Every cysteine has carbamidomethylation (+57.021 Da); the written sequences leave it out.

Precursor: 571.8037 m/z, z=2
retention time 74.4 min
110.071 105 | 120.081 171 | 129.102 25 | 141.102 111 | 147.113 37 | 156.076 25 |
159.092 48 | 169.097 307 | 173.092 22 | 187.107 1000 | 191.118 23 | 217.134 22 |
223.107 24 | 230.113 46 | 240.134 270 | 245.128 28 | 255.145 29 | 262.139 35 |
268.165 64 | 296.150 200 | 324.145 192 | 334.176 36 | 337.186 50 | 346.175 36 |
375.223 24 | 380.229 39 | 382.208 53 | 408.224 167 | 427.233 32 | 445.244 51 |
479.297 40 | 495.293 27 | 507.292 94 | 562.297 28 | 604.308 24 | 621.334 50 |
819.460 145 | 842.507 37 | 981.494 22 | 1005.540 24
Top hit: HWPFTVIDK
Match confidence: 99%
Alternatives: none
Elemental formula: C56H79N13O13
Intensity explained: 29%
Cleavages seen: 5 of 8
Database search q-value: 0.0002
Observed mass: 1141.593 Da
Order taken from the database: P3-V6
Matched peaks: 147.113 -> y1, 262.139 -> y2, 375.223 -> y3, 819.460 -> y7, 1005.540 -> y8, 324.145 -> b2, 129.102 -> y1-H2O, 296.150 -> a2, 346.175 -> internal PFT, 445.244 -> internal PFTV, 110.071 -> immonium H, 120.081 -> immonium F, 159.092 -> immonium W

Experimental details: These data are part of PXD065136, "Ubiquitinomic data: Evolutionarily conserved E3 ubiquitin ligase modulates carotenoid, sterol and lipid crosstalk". organism=Phaffia rhodozyma. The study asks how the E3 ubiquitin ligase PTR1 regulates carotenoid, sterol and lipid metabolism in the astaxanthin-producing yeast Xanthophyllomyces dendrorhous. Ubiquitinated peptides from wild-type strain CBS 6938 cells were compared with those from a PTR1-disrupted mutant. The protease used was trypsin. Spectra from Q Exactive HF-X, fragmentation method HCD.